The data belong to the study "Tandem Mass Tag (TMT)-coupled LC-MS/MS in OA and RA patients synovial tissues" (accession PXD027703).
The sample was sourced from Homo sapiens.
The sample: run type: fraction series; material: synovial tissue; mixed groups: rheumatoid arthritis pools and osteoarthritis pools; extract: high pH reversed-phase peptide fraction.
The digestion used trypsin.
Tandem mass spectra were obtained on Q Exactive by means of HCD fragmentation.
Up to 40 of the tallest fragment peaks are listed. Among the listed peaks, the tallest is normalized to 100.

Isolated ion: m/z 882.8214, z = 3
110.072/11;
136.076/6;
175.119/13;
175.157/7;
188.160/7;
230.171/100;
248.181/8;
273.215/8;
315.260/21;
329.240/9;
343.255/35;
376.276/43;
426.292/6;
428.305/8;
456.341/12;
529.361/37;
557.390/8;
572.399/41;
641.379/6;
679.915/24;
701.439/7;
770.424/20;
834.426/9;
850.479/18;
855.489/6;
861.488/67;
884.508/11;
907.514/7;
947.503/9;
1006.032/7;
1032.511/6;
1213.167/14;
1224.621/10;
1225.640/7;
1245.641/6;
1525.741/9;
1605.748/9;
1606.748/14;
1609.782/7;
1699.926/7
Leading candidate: (tmt)-LM(ox)SQELPEDWDK(tmt)QPVK(tmt)
P(correct): 0.90
Molecular formula: C110[13C]12H195N24[15N]3O35S | Theoretical neutral mass: 2645.4343 Da | Mass error: +3.0 ppm | Bonds covered: 7 of 15 | Protein: Protein disulfide-isomerase (P4HB, P07237) | Protein positions: 355-370 | Protein's organism: Homo sapiens | Order taken from the database: M2-E5, P7-D9, W10-D11, K12-Q13, P14-V15
Marked peaks: 376.276 -> y1, 572.399 -> y3, 529.361 -> y5++, 679.915 -> y7++, 1699.926 -> y10, 850.479 -> y10++, 343.255 -> b1, 834.426 -> b5, 947.503 -> b6, 426.292 -> b2-CH4SO, 641.379 -> b4-CH4SO, 770.424 -> b5-CH4SO, 1525.741 -> b11-CH4SO, 315.260 -> a1, 861.488 -> p-CH4SO+++, 230.171 -> intact tag